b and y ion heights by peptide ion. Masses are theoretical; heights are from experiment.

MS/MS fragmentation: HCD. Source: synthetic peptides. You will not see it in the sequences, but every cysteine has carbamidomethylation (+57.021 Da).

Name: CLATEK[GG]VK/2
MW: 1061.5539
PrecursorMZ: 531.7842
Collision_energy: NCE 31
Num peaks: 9
147.11 7 y1
246.18 4 y2
274.12 28 b2
345.16 14 b3
488.32 10 y3
617.36 12 y4
718.41 37 y5
789.45 100 y6
902.53 10 y7

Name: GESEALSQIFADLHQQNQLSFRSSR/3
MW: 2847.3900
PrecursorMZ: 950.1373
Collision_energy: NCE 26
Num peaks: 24
187.07 10 b2
274.10 8 b3
370.20 2 y6^2
403.15 5 b4
474.18 11 b5
547.79 2 y9^2
587.27 10 b6
611.82 4 y10^2
674.30 4 b7
675.85 4 y11^2
744.38 6 y12^2
800.92 27 y13^2
802.36 4 b8
858.43 10 y14^2
893.95 18 y15^2
915.44 4 b9
967.48 57 y16^2
1024.03 39 y17^2
1088.06 30 y18^2
1131.57 100 y19^2
1188.11 41 y20^2
1223.63 24 y21^2
1288.15 6 y22^2
1331.67 7 y23^2

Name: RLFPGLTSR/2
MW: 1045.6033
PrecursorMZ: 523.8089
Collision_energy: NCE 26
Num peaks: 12
175.12 92 y1
262.15 15 y2
270.19 23 b2
363.20 15 y3
417.26 77 b3
571.34 15 b5
630.36 69 y6
684.42 46 b6
777.43 38 y7
785.47 46 b7
872.50 62 b8
890.51 100 y8

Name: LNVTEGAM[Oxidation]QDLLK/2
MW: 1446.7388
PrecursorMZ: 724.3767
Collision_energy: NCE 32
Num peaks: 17
147.11 10 y1
228.13 100 b2
260.20 6 y2
327.20 13 b3
373.28 5 y3
428.25 4 b4
488.31 6 y4
510.76 1 y9^2
557.29 2 b5
561.28 3 y10^2
616.37 6 y5
763.40 7 y6
834.44 5 y7
891.46 32 y8
1020.50 20 y9
1121.55 36 y10
1220.62 10 y11

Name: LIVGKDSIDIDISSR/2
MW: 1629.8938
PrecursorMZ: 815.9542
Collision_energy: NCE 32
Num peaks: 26
175.12 10 y1
227.18 72 b2
262.15 4 y2
326.24 7 b3
349.18 17 y3
383.27 6 b4
462.27 47 y4
511.36 6 b5
577.29 21 y5
624.83 25 y11^2
626.39 11 b6
653.34 51 y12^2
690.38 40 y6
702.87 88 y13^2
713.42 6 b7
759.41 15 y14^2
805.41 57 y7
826.50 1 b8
918.49 22 y8
941.53 8 b9
1005.52 57 y9
1120.55 100 y10
1169.64 4 b11
1248.64 15 y11
1305.66 53 y12
1404.73 31 y13

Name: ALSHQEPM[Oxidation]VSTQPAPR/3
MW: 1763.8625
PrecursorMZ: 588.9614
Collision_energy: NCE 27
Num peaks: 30
185.13 4 b2
220.63 10 y4^2
272.17 7 y2
284.66 1 y5^2
333.66 1 b6^2
335.19 2 y6^2
343.21 3 y3
382.19 19 b7^2
409.22 2 b4
440.26 100 y4
455.71 62 b8^2
505.24 28 b9^2
537.28 4 b5
548.76 22 b10^2
550.28 16 y10^2
568.32 21 y5
599.28 2 b11^2
663.31 3 b12^2
666.32 27 b6
669.37 37 y6
756.40 38 y7
763.37 2 b7
790.88 6 y14^2
855.47 17 y8
910.41 25 b8
1002.50 1 y9
1009.48 13 b9
1096.51 3 b10
1197.56 2 b11
1325.62 2 b12

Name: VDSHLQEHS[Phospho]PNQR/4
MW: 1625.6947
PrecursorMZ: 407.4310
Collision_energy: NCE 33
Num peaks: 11
175.12 39 y1
257.64 16 y4^2
303.18 10 y2
409.67 8 y6^2
417.22 14 y3
442.53 8 y10^3
471.54 40 y11^3
509.88 12 y12^3
514.27 100 y4
594.76 14 y9^2
681.27 8 y5

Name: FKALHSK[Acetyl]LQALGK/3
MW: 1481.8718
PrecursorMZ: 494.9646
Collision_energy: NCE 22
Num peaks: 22
147.11 2 y1
204.13 5 y2
276.17 12 b2
299.18 5 b5^2
317.22 1 y3
342.70 2 b6^2
427.75 6 b7^2
443.77 13 y8^2
484.29 4 b8^2
512.30 7 y9^2
516.31 3 y5
548.32 2 b9^2
568.84 5 y10^2
583.84 8 b10^2
597.35 8 b5
604.36 100 y11^2
629.40 7 y6
640.38 5 b11^2
668.41 22 y12^2
668.89 10 b12^2
799.50 1 y7
886.54 5 y8

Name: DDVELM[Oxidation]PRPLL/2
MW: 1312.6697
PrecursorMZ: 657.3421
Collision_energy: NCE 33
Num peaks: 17
132.10 3 y1
231.06 29 b2
245.19 2 y2
330.13 23 b3
342.24 7 y3
371.72 1 y6^2
428.26 1 y7^2
459.17 18 b4
498.34 3 y4
572.26 6 b5
595.39 100 y5
719.29 2 b6
742.43 37 y6
855.51 32 y7
972.45 3 b8
984.55 28 y8
1083.62 3 y9

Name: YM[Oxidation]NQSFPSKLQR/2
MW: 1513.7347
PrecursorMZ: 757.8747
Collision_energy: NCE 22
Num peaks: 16
175.12 11 y1
303.18 7 y2
311.11 22 b2
416.26 19 y3
425.15 7 b3
553.21 11 b4
602.83 52 y10^2
640.24 7 b5
676.34 19 y11^2
728.44 100 y6
787.31 22 b6
875.51 22 y7
962.54 37 y8
1090.60 7 y9
1204.64 33 y10
1212.57 7 b10

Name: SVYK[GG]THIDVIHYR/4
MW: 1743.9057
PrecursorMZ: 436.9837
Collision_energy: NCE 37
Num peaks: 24
175.12 33 y1
187.11 24 b2
238.12 27 y3^2
294.67 9 y4^2
315.17 2 b7^3
338.18 48 y2
344.20 6 y5^2
351.53 1 y8^3
401.71 5 y6^2
424.23 5 b10^3
472.25 2 b7^2
475.24 100 y3
520.28 1 y11^3
526.79 35 y8^2
577.31 23 y9^2
588.33 58 y4
687.39 53 y5
698.38 7 y10^2
779.91 2 y11^2
802.42 94 y6
915.50 61 y7
943.50 2 b7
1052.56 12 y8
1153.61 11 y9

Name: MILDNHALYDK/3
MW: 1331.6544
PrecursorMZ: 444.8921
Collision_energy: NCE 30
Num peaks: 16
147.11 28 y1
245.13 15 b2
262.14 28 y2
373.70 11 y6^2
425.20 18 y3
430.72 26 y7^2
488.23 33 y8^2
536.27 15 b9^2
538.29 15 y4
544.77 100 y9^2
601.31 24 y10^2
609.32 27 y5
746.38 13 y6
860.43 10 y7
975.45 21 y8
1088.54 4 y9

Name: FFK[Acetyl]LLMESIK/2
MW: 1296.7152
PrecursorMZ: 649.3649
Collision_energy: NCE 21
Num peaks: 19
147.11 15 y1
260.20 4 y2
295.14 38 b2
347.23 15 y3
465.25 99 b3
476.27 17 y4
502.30 54 y8^2
575.83 38 y9^2
578.33 31 b4
607.31 41 y5
691.42 20 b5
720.40 57 y6
822.46 8 b6
833.48 100 y7
951.50 7 b7
1003.59 87 y8
1038.53 3 b8
1150.65 4 y9
1151.62 3 b9